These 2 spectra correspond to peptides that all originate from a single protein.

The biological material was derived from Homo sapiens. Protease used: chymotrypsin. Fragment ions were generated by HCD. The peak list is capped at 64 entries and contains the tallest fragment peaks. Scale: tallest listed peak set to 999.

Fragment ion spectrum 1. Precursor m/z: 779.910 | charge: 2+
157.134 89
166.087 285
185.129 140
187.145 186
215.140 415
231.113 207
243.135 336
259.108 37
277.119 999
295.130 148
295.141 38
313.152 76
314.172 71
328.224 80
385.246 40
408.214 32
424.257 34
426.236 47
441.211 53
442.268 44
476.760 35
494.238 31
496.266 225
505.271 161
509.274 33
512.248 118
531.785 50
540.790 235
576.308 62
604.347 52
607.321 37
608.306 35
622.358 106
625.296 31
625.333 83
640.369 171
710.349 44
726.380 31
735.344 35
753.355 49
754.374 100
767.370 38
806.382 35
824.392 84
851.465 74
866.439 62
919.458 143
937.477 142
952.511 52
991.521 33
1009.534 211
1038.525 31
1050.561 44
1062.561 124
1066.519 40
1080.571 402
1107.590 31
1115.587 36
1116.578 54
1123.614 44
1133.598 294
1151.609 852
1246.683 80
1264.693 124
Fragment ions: 166.087: y1 +F; 295.130: y2 +E; 408.214: y3 +L; 919.458: y9; 215.140: b2 +TL; 328.224: b3 +L; 385.246: b4 +G; 442.268: b5 +G; 640.369: b7 +PT; 851.465: b9 +PN; 952.511: b10 +T; 1009.534: b11 +G; 1080.571: b12 +A; 1151.609: b13 +A; 1264.693: b14 +L; 277.119: y2-H2O; 424.257: b5-H2O; 622.358: b7-H2O; 991.521: b11-H2O; 1062.561: b12-H2O; 1133.598: b13-H2O; 1246.683: b14-H2O; 187.145: a2; 1123.614: a13; 157.134: internal AL-CO; 185.129: internal AL; 243.135: internal LE; 295.141: internal TPN-H2O; 313.152: internal TPN; 314.172: internal ALE; 441.211: internal PNTGA; 512.248: internal PNTGAA
Interpretation: TLLGGPTPNTGAALEF (99%)

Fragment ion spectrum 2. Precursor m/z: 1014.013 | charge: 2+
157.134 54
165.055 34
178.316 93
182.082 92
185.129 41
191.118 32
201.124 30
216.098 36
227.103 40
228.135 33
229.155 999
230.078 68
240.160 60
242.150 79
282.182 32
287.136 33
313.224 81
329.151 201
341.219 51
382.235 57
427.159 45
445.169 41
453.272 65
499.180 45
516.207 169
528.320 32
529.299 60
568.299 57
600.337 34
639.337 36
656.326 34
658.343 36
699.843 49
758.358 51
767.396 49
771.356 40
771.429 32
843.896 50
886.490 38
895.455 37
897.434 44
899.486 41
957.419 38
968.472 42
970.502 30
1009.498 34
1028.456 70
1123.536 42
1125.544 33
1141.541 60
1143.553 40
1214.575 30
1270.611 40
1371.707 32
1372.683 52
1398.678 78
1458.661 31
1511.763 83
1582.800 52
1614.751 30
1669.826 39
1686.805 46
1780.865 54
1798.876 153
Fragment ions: 229.155: y2 +PL; 886.490: y8; 1371.707: y13; 1686.805: y16 +EDA; 185.129: b2 +AI; 242.150: b3 +G; 341.219: b4 +V; 656.326: b7 +EDA; 771.356: b8 +D; 957.419: b10 +EG; 1028.456: b11 +A; 1141.541: b12 +L; 1398.678: b14 +KE; 699.843: b14 2+; 1511.763: b15 +I; 1582.800: b16 +A; 1669.826: b17 +S; 1798.876: b18 +E; 1123.536: b12-H2O; 1780.865: b18-H2O; 157.134: a2; 313.224: a4; 227.103: internal EP
Interpretation: AIGVEDADEGALKEIASEPL (99%)

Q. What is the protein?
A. Collagen alpha-3(VI) chain (COL6A3, P12111).